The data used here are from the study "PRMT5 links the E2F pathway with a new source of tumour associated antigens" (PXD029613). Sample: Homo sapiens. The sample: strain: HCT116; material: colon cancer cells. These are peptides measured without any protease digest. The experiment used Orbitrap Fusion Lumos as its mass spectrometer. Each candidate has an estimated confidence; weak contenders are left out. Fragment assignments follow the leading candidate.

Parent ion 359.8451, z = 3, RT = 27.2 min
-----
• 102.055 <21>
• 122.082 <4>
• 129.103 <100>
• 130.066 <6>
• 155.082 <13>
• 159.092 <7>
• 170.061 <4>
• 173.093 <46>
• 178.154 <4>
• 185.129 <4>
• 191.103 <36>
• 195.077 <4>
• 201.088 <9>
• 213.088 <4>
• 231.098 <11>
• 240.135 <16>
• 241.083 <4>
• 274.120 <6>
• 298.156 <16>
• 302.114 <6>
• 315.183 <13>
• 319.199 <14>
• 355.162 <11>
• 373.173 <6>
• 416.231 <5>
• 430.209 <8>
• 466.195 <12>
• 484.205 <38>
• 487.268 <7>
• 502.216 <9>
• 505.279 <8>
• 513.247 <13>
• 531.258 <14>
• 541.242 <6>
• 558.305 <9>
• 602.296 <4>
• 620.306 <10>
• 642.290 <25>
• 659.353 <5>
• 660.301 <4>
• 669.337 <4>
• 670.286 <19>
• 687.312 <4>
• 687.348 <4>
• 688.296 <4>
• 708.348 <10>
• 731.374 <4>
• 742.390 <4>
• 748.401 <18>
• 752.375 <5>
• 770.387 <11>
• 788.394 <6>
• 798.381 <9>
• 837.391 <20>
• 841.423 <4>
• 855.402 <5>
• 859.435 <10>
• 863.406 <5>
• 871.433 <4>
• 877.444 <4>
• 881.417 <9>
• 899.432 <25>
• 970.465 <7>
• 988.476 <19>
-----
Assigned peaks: 191.103: y2 +TA | 319.199: y3 +K | 505.279: y4 +W | 620.306: y5 +D | 748.401: y6 +K | 877.444: y7 +E | 201.088: b2 +AE | 988.476: b8 | 487.268: y4-H2O | 602.296: y5-H2O | 731.374: y6-NH3 | 859.435: y7-H2O | 970.465: b8-H2O | 173.093: a2 | 355.162: internal-EKD-H2O | 373.173: internal-EKD | 416.231: internal-WKT | 430.209: internal-KDW | 502.216: internal-EEKD | 531.258: internal-DWKT | 558.305: internal-KDWK | 102.055: Imm-E | 159.092: Imm-W
Proposed peptides:
1. AEEKDWKTA (prob. 99%)
Modified residues: none; Calculated mass: 1076.5138 Da; Error: -0.3 ppm; Bonds covered: 7 of 8; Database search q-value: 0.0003; Protein match: 26S proteasome non-ATPase regulatory subunit 11 (PSMD11, O00231)